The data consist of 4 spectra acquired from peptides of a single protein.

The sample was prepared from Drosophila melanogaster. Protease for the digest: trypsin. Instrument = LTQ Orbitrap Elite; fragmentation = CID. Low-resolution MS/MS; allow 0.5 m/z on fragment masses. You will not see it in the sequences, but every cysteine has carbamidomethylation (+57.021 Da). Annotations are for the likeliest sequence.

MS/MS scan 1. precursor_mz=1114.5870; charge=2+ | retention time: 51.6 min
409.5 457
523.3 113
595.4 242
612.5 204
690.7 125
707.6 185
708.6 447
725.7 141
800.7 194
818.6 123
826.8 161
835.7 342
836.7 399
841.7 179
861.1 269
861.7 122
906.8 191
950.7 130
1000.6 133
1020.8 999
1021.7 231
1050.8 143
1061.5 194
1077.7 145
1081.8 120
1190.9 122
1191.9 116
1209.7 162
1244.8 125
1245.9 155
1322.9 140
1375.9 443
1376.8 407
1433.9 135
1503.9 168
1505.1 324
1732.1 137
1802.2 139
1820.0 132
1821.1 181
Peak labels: 409.5 y3 +YVK; 835.7 y7; 906.8 y8 +A; 1020.8 y9 +N; 1375.9 y12 +NQI; 1050.8 y18++; 612.5 b5; 725.7 b6 +L; 1322.9 b11; 1820.0 b16; 690.7 y6-NH3; 818.6 y7-NH3; 1244.8 y11-NH3; 595.4 b5-NH3; 708.6 b6-NH3; 836.7 b7-NH3; 950.7 b8-NH3; 1077.7 b9-H2O; 1190.9 b10-H2O; 1802.2 b16-H2O; 707.6 y6 or b6-H2O; 1503.9 y13 or b13-H2O; 1021.7 y9 13C; 1191.9 b10-H2O 13C; 1376.8 y12 13C; 1821.1 b16 13C
Interpretation: QQIQNLQNQINAQQAVYVK [confident, 99%]

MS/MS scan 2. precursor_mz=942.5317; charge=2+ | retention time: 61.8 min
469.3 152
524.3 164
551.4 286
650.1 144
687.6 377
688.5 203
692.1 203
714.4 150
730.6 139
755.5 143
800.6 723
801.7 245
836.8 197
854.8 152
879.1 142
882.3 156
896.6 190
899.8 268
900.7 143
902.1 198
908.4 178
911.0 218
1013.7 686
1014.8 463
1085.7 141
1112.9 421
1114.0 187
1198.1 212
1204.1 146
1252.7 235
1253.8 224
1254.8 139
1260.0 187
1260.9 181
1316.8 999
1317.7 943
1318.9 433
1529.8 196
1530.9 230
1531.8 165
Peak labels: 687.6 y6; 800.6 y7 +I; 899.8 y8 +V; 1013.7 y9 +N; 1112.9 y10 +V; 1260.0 y11 +M[Oxidation]; 1316.8 y12 +G; 1529.8 y14 +NV; 469.3 b5; 1198.1 b12; 551.4 b6-NH3; 755.5 b8-NH3; 854.8 b9-NH3; 688.5 y6 13C; 801.7 y7 13C; 900.7 y8 13C; 1014.8 y9 13C; 1114.0 y10 13C; 1260.9 y11 13C; 1317.7 y12 13C; 1530.9 y14 13C
Interpretation: LAGLNVGM[Oxidation]VNVINAEIIK [confident, 99%]

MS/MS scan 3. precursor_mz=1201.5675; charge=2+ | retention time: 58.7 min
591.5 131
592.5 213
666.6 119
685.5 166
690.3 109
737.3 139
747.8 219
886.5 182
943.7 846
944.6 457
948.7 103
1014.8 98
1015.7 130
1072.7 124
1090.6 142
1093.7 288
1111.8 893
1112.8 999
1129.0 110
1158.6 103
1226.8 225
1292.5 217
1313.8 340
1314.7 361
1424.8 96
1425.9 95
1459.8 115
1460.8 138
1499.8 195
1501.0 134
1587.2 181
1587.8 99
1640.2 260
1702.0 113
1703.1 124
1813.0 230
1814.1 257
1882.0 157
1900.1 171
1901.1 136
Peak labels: 591.5 y5; 943.7 y9; 1014.8 y10 +A; 1111.8 y11 +P; 1226.8 y12 +D; 1313.8 y13 +S; 1499.8 y14 +W; 1900.1 y18; 1459.8 b14; 1093.7 y11-H2O; 685.5 b7-NH3; 886.5 b9-NH3; 1072.7 b10-NH3; 1158.6 b11-H2O; 1882.0 b19-NH3 or y18-H2O; 944.6 y9 13C; 1501.0 y14 13C; 1901.1 y18 13C
Interpretation: SNSTLAQNSWSDPAPVGVSWGNK [confident, 99%]

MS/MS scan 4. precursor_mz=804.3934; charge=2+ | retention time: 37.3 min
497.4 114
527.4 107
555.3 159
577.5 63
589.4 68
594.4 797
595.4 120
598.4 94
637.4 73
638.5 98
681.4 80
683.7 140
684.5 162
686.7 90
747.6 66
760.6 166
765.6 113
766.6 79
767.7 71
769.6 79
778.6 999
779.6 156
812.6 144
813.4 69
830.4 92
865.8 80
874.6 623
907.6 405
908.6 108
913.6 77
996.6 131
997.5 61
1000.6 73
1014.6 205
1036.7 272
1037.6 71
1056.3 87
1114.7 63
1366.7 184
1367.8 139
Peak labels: 497.4 y4; 594.4 y5 +P; 681.4 y6 +S; 778.6 y7 +P; 907.6 y8 +E; 1036.7 y9 +E; 1366.7 y12 +SGW; 830.4 b7; 1014.6 b9 +PS; 577.5 y5-NH3; 760.6 y7-H2O; 555.3 b5-NH3; 812.6 b7-H2O; 996.6 b9-H2O; 595.4 y5 13C; 779.6 y7 13C; 908.6 y8 13C; 1037.6 y9 13C; 1367.8 y12 13C
Interpretation: QISGWEEPSPPPQR [confident, 99%]

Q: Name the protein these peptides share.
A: Protein Gawky (gw, Q8SY33).

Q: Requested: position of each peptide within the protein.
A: QISGWEEPSPPPQR (312-325), SNSTLAQNSWSDPAPVGVSWGNK (465-487), LAGLNVGMVNVINAEIIK (532-549), QQIQNLQNQINAQQAVYVK (789-807).

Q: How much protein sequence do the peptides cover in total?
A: 74 of 1384 residues; coverage 5%.